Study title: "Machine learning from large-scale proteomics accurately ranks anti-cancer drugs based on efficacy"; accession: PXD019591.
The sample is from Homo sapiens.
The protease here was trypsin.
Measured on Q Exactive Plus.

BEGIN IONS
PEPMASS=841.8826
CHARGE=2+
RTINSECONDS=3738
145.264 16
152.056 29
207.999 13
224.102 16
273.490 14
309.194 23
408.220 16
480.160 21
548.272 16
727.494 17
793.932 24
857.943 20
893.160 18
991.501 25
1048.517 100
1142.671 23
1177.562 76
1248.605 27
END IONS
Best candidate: GS(ph)PLAEGPQAFFPER [90%]
Modifications: phosphorylation on S2
Formula: C73H108N19O25P
Mass error: +0.3 ppm
Share of listed intensity explained: 52%
From protein: RelA-associated inhibitor (PPP1R13L, Q8WUF5)
Order taken from the database: G1-L4, P8-R15
Annotated peaks: 991.501 -> y8, 1048.517 -> y9, 1177.562 -> y10, 1248.605 -> y11, 224.102 -> b3-H3PO4, 408.220 -> b5-H3PO4